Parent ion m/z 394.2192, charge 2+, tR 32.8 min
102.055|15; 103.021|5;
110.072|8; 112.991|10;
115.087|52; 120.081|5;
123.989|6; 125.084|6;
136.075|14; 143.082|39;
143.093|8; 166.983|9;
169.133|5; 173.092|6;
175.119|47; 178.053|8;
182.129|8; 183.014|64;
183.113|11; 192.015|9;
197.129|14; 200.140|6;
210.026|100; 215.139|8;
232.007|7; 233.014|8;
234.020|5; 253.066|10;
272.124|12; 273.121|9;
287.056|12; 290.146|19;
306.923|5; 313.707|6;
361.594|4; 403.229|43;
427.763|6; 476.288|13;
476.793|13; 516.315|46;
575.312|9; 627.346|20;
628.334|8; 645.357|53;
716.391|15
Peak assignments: 175.119 y1, 290.146 y2, 403.229 y3, 516.315 y4, 645.357 y5, 716.391 y6, 143.082 b2, 272.124 b3, 273.121 y2-NH3, 627.346 y5-H2O, 628.334 y5-NH3, 115.087 a2, 102.055 imm E
Proposed sequence: AAEILDR
Assignment confidence: near certain
Close rivals: n/a
Mods: none
Formula: C33H58N10O12
Calculated monoisotopic mass: 786.4236 Da
Precursor mass error: +0.4 ppm
Backbone bonds with an ion: 6 of 6
Order not fixed by the main ion series: none

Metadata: The proteins had been digested by trypsin. The instrument was Q Exactive, and the fragmentation method was HCD.